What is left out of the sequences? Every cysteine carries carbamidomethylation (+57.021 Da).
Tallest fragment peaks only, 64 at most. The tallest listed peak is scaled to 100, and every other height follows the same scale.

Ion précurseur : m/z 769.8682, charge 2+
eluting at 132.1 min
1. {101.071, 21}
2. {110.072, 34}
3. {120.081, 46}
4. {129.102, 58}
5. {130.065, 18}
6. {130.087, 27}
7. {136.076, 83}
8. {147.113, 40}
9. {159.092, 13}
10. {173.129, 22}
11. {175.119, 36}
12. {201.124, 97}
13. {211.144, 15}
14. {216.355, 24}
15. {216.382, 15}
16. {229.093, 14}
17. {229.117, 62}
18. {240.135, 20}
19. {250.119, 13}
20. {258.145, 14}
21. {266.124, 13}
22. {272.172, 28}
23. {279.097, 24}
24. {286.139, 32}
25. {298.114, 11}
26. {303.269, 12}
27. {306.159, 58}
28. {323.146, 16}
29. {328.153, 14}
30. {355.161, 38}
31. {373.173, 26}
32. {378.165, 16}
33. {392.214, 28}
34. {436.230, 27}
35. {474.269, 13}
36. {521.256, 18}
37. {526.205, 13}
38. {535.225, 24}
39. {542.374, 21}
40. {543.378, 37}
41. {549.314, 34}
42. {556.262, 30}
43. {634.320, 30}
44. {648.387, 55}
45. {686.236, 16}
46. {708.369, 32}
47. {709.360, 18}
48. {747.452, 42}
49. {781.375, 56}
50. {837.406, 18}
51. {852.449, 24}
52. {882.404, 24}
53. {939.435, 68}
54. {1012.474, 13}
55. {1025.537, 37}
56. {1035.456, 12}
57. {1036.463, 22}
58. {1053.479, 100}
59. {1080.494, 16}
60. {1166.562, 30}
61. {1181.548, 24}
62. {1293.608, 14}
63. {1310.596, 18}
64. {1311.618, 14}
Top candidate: DLGSLNGTFVNDMR
Estimated confidence: 99%
Alternatives: none
Theoretical neutral mass: 1537.7195 Da; Explained intensity: 41%; Cleavages seen: 10 of 13; From protein: Centrosomal protein of 170 kDa protein B (CEP170B, Q9Y4F5); Taxon: Homo sapiens; Order not fixed by the main ion series: D1-L2, F9-V10, N11-D12
Matched peaks: y1 = 175.119, y2 = 306.159, y4 = 535.225, y6 = 781.375, y7 = 882.404, y8 = 939.435, y9 = 1053.479, y10 = 1166.562, y12 = 1310.596, b2 = 229.117, b3 = 286.139, b4 = 373.173, y9-H2O = 1035.456, y9-NH3 = 1036.463, y12-NH3 = 1293.608, b4-H2O = 355.161, a2 = 201.124, a3 = 258.145, imm(F) = 120.081

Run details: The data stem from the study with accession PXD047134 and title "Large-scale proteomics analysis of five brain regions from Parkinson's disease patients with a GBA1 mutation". Organism: Homo sapiens. Tissue lysed in 5% SDS, S-Trap digestion with trypsin, nanoUPLC C18 (T3 HSS) 150 min gradient, Q Exactive HFX, data-dependent acquisition Top20. Conditions of this sample: material: brain tissue; clinical group: idiopathic Parkinson's disease. The protease used was trypsin. For these spectra the fragmentation method was HCD.